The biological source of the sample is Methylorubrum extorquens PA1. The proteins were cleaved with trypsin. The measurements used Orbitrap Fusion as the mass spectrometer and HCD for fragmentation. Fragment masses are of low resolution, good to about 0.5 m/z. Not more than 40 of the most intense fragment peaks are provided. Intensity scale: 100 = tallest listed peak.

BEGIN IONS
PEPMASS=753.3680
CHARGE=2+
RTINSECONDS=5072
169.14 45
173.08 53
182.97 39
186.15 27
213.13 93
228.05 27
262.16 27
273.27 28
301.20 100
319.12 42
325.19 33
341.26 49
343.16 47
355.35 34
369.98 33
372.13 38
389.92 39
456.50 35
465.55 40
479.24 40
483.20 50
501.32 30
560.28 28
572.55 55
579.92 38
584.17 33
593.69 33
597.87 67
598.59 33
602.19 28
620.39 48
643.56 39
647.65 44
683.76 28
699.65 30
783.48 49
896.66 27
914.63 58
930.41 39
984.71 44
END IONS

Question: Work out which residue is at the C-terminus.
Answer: Alanine, A.

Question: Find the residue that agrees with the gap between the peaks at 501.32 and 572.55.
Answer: Peak-to-peak difference 71.23; matches alanine (A), residue mass 71.04.

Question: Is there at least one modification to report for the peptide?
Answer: Yes, modified as follows: carbamidomethylation on C13.

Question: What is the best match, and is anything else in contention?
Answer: DGQSLAASALIGC(+57.02)TAA 99%

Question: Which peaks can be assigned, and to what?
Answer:
mz,ion
262.16,y3
479.24,y5
173.08,b2
301.20,b3
501.32,b5
572.55,b6
643.56,b7
914.63,b10
896.66,b10-H2O
273.27,a3

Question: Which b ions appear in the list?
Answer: b2, b3, b5, b6, b7 and b10.

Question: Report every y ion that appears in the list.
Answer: y3 and y5.

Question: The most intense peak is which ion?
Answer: At m/z 301.20: b3, corresponding to the first 3 residues (DGQ), charge 1+.

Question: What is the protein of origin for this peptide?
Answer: Carbonic anhydrase (BK022_14205, A0A1S1P8B6), residues 213 to 228; number of other genes with the same peptide: 1.